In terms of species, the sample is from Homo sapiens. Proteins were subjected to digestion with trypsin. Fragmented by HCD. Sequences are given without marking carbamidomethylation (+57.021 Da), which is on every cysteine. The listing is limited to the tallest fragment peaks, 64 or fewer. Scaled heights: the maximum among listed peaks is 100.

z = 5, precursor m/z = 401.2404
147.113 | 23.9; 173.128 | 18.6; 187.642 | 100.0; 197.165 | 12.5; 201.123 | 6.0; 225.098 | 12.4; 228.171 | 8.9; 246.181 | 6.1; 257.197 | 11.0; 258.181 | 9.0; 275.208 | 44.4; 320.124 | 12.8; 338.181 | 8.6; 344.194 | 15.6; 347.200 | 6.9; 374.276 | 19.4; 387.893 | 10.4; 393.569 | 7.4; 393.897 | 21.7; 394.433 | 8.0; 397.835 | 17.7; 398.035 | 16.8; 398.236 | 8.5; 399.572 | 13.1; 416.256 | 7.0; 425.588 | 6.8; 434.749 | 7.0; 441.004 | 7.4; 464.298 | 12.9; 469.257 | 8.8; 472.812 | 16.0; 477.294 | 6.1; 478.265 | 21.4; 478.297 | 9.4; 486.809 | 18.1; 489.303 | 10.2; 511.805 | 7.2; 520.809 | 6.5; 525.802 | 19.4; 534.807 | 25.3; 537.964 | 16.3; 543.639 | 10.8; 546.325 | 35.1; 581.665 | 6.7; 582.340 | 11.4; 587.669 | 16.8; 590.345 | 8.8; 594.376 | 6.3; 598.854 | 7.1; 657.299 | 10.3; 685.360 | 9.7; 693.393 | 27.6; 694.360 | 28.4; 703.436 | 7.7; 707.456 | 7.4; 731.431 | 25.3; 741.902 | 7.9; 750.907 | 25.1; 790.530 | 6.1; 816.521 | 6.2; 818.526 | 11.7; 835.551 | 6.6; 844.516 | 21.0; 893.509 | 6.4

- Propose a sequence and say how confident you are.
  KLGLRPGIHHSLFGDVKK (firm)

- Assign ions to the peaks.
  147.11,y1
275.21,y2
374.28,y3
187.64,y3++
489.30,y4
546.33,y5
693.39,y6
347.20,y6++
893.51,y8
344.19,y9+++
587.67,y16+++
835.55,b8
486.81,b9++
598.85,b11++
399.57,b11+++
543.64,b15+++
257.20,y2-H2O
258.18,y2-NH3
818.53,b8-NH3
478.30,b9-NH3++
590.35,b11-NH3++
397.84,precursor-NH3^5
173.13,int. SL-CO
201.12,int. SL
225.10,int. HS
228.17,int. VK
320.12,int. FGD
338.18,int. HSL
398.04,precursor-NH3^5 M+1
398.24,precursor-NH3^5 M+2

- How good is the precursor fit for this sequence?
  The error is +1.0 ppm, given a calculated m/z of 401.2400.

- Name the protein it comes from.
  Melanoma-associated antigen D2 (MAGED2, Q9UNF1), residues 397 to 414.

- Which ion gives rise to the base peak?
  The peak at m/z 187.642 comes from y3++, that is, the last 3 residues (VKK), charge 2+.

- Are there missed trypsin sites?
  Yes, 2; the enzyme did not cut after K1 and K17.